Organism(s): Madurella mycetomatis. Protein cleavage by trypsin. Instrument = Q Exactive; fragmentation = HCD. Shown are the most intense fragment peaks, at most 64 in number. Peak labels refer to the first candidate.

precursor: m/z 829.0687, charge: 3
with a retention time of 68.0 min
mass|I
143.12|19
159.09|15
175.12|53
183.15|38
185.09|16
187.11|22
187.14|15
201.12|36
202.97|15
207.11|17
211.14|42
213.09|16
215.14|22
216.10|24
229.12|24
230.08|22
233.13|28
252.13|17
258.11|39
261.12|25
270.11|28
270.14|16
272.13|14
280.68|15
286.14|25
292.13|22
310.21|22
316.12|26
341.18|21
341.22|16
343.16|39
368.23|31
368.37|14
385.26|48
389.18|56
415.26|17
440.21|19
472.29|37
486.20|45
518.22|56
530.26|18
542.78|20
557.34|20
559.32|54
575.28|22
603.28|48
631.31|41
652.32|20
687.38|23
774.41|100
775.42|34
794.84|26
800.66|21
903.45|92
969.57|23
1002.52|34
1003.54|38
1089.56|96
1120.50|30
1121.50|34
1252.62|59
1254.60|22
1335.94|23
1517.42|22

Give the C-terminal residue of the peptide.
Arginine, R.

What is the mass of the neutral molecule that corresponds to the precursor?
2484.184 Da; that is (m/z − 1.00728) times 3.

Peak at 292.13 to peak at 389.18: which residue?
It works out to 97.05, which fits proline (P) (residue mass 97.05).

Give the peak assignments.
175.12: y1 +R; 385.26: y3 +PI; 472.29: y4 +S; 559.32: y5 +S; 687.38: y6 +Q; 774.41: y7 +S; 903.45: y8 +E; 1002.52: y9 +V; 1089.56: y10 +S; 1252.62: y11 +Y; 292.13: b3 +YAG; 389.18: b4 +P; 603.28: b6 +DV; 1120.50: b10; 368.23: y3-NH3; 486.20: b5-H2O; 207.11: a2; 183.15: int. PI-CO; 185.09: int. SP; 187.11: int. SV; 201.12: int. VE-CO; 211.14: int. PI; 213.09: int. PD; 216.10: int. SQ; 229.12: int. VE; 233.13: int. PY-CO; 258.11: int. QE; 261.12: int. PY; 270.11: int. GPD; 272.13: int. SSP; 518.22: int. PYQE; 631.31: int. PYQEL; 1003.54: y9 iso1; 1121.50: b10 iso1

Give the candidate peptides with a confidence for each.
YAGPDVPYQELYSVESQSSPIR (99%)

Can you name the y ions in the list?
y1, y3, y4, y5, y6, y7, y8, y9, y10 and y11.

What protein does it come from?
Probable dipeptidyl-aminopeptidase B (MMYC01_208632, A0A175VXB8), residues 479 to 500.

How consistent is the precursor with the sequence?
theoretical_mz=829.0676; error=+1.4 ppm.

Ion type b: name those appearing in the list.
b3, b4, b6 and b10.